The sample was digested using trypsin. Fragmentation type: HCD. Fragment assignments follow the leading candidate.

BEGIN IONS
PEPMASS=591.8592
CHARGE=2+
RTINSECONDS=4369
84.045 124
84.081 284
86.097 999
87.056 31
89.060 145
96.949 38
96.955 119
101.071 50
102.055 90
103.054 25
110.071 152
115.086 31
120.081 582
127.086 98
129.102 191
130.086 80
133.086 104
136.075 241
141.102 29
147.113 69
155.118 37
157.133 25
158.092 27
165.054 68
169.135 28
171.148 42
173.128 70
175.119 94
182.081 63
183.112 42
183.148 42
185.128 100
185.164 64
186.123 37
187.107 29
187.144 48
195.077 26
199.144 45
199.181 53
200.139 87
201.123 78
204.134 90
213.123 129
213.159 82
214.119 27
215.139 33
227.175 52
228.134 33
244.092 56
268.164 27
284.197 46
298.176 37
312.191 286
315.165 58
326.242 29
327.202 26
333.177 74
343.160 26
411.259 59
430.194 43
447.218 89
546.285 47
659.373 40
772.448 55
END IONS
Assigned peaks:
147.113  y1+ +K
204.134  y2+ +G
333.177  y3+ +E
447.218  y4+ +N
546.285  y5+ +V
659.373  y6+ +L
772.448  y7+ +L
213.123  b2+ +[+27.9949]-AI
312.191  b3+ +V
411.259  b4+ +V
129.102  y1-H2O+
130.086  y1-NH3+
186.123  y2-H2O+
187.107  y2-NH3+
315.165  y3-H2O+
430.194  y4-NH3+
185.128  a2+
284.197  a3+
326.242  internal VLL
327.202  internal LVN
343.160  internal VNE
84.045  E-H2O immonium
84.081  K-NH3 immonium
86.097  L/I immonium
87.056  N immonium
102.055  E immonium
Proposed peptide: [+27.9949]-AIVVLLVNEGK (confidence 85%); alternatively anything else (confidence 15%)
Matched intensity: 52% | Measured neutral mass: 1181.704 Da | Order not fixed by the main ion series: A1-I2